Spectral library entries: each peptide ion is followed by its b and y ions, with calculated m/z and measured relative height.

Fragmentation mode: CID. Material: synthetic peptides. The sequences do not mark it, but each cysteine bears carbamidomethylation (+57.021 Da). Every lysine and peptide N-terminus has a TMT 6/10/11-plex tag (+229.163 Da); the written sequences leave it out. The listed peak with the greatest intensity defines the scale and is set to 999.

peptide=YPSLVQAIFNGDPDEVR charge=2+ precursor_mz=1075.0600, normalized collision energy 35
393.2336  130 b1, 403.2299  140 y3, 577.3184  40 b3, 615.3097  999 y5
616.7990  30 y11 2+, 690.4024  70 b4, 787.3581  50 y7, 789.4708  100 b5
878.9468  50 y16 2+, 901.4010  290 y8, 917.5294  80 b6, 988.5665  120 b7
1048.4694  100 y9, 1101.6505  110 b8, 1161.5535  60 y10, 1232.5906  70 y11
1248.7190  40 b9, 1360.6492  70 y12, 1362.7620  60 b10, 1419.7833  20 b11
1459.7175  50 y13, 1534.8103  839 b12, 1572.8016  10 y14, 1659.8336  10 y15
1746.8900  70 b14, 1756.8865  260 y16, 1875.9326  20 b15, 1975.0010  20 b16

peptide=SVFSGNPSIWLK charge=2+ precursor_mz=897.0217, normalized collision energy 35
317.2022  140 b1, 376.2757  360 y1, 416.2707  230 b2, 489.3598  290 y2
563.3391  240 b3, 650.3711  190 b4, 675.4391  779 y3, 689.3900  40 y10 2+
707.3926  150 b5, 788.5232  150 y4, 821.4355  999 b6, 875.5552  120 y5
918.4882  40 b7, 972.6080  989 y6, 1005.5203  190 b8, 1086.6509  110 y7
1118.6044  380 b9, 1143.6724  250 y8, 1230.7043  280 y9, 1304.6836  220 b10
1377.7728  290 y10, 1417.7677  220 b11, 1476.8412  80 y11

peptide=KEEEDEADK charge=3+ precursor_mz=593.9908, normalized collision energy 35
294.2177  20 b1 2+, 358.7390  130 b2 2+, 376.2757  430 y1, 423.2603  210 b3 2+
468.2296  30 y6 2+, 487.7816  270 b4 2+, 491.3027  100 y2, 532.7509  30 y7 2+
545.2950  999 b5 2+, 562.3398  370 y3, 587.4281  30 b1, 609.8163  300 b6 2+
645.3349  110 b7 2+, 691.3824  400 y4, 702.8484  849 b8 2+, 716.4707  20 b2
806.4093  70 y5, 845.5133  20 b3, 935.4519  60 y6, 1064.4945  30 y7
1089.5829  20 b5, 1404.6895  20 b8

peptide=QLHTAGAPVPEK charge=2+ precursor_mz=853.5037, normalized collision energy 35
358.2288  150 b1, 376.2757  250 y1, 471.3128  160 b2, 505.3183  20 y2
552.8218  30 b9 2+, 601.3481  50 b10 2+, 602.3711  999 y3, 608.3718  220 b3
618.3509  420 y10 2+, 665.8694  100 b11 2+, 674.8929  180 y11 2+, 701.4395  30 y4
709.4194  170 b4, 780.4565  579 b5, 798.4922  629 y5, 837.4780  180 b6
869.5294  90 y6, 908.5151  509 b7, 926.5508  250 y7, 997.5880  230 y8
1005.5679  40 b8, 1098.6356  230 y9, 1104.6364  370 b9, 1201.6891  20 b10
1235.6946  250 y10, 1330.7317  110 b11, 1348.7786  120 y11

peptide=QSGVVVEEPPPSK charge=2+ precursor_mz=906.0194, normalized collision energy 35
358.2288  40 b1, 376.2757  30 y1, 445.2608  30 b2, 502.2823  60 b3
560.3605  110 y3, 601.3507  180 b4, 657.4133  160 y4, 700.4191  220 b5
754.4661  999 y5, 799.4875  200 b6, 883.5087  70 y6, 928.5301  190 b7
1012.5513  100 y7, 1057.5728  709 b8, 1111.6196  110 y8, 1154.6255  50 b9
1210.6881  90 y9, 1366.7780  20 y11, 1435.7631  10 b12, 1453.8099  40 y12

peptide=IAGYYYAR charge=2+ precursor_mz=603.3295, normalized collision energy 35
175.1190  80 y1, 246.1561  30 y2, 343.2543  410 b1, 368.1767  30 y5 2+
409.2194  40 y3, 414.2914  190 b2, 471.3128  100 b3, 572.2827  100 y4
634.3762  340 b4, 735.3461  60 y5, 792.3675  380 y6, 797.4395  719 b5
863.4046  999 y7, 960.5028  450 b6, 1031.5399  410 b7

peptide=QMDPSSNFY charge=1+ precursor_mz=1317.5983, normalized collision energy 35
489.2693  70 b2, 604.2962  999 b3, 701.3490  10 b4, 714.3093  50 y6
788.3810  50 b5, 875.4130  50 b6, 989.4559  190 b7, 1136.5244  300 b8

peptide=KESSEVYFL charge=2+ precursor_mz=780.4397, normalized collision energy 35
445.7710  10 b4 2+, 510.2923  190 b5 2+, 559.8265  280 b6 2+, 587.4281  40 b1
641.3582  579 b7 2+, 714.8924  999 b8 2+, 716.4707  150 b2, 844.4087  20 y7
1019.5773  20 b5, 1118.6458  40 b6, 1281.7091  30 b7

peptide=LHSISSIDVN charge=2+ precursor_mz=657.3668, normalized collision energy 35
347.1561  10 y3, 427.7503  20 b6 2+, 480.3132  20 b2, 484.2923  20 b7 2+
541.8058  999 b8 2+, 567.3452  10 b3, 591.3400  490 b9 2+, 634.3043  30 y6
680.4293  40 b4, 767.4613  30 b5, 854.4933  20 b6, 967.5774  40 b7
971.4792  10 y9, 1082.6044  30 b8

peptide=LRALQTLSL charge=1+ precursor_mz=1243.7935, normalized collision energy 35
499.3554  250 b2, 570.3925  87 b3, 683.4766  304 b4, 811.5352  206 b5
901.5466  163 y8, 912.5828  185 b6, 1025.6669  369 b7, 1112.6989  999 b8

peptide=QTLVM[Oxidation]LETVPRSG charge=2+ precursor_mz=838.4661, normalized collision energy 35
319.1725  21 y3, 358.2288  315 b1, 416.2252  558 y4, 429.7376  11 y8 2+
459.2765  221 b2, 503.2553  11 y9 2+, 515.2936  221 y5, 552.7896  32 y10 2+
572.3605  536 b3, 609.3315  21 y11 2+, 616.3413  999 y6, 659.8554  11 y12 2+
671.4290  673 b4, 745.3839  231 y7, 757.4341  294 b11 2+, 800.9501  337 b12 2+
818.4644  200 b5, 858.4680  252 y8, 931.5484  147 b6, 1005.5034  242 y9
1060.5909  494 b7, 1104.5718  252 y10, 1161.6387  189 b8, 1217.6559  137 y11
1260.7070  147 b9, 1318.7035  305 y12

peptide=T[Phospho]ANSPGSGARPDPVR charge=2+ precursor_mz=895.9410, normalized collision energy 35
371.2401  999 y3, 405.7327  10 y7 2+, 411.1842  90 b1, 477.7594  20 y9 2+
482.2213  20 b2, 486.2671  10 y4, 506.2701  30 y10 2+, 583.3198  110 y5
596.2643  70 b3, 598.3126  10 y12 2+, 604.7847  50 b10 2+, 653.3112  50 b11 2+
655.3340  80 y13 2+, 683.2963  20 b4, 690.8525  130 y14 2+, 739.4210  160 y6
759.3510  40 b13 2+, 780.3491  110 b5, 808.8852  30 b14 2+, 810.4581  50 y7
867.4796  160 y8, 954.5115  20 y9, 981.4240  10 b8, 1011.5330  40 y10
1052.4612  20 b9, 1108.5858  220 y11, 1195.6178  60 y12, 1208.5623  70 b10
1305.6150  40 b11, 1309.6608  50 y13, 1380.6979  90 y14, 1420.6420  849 b12
1517.6947  10 b13, 1616.7631  40 b14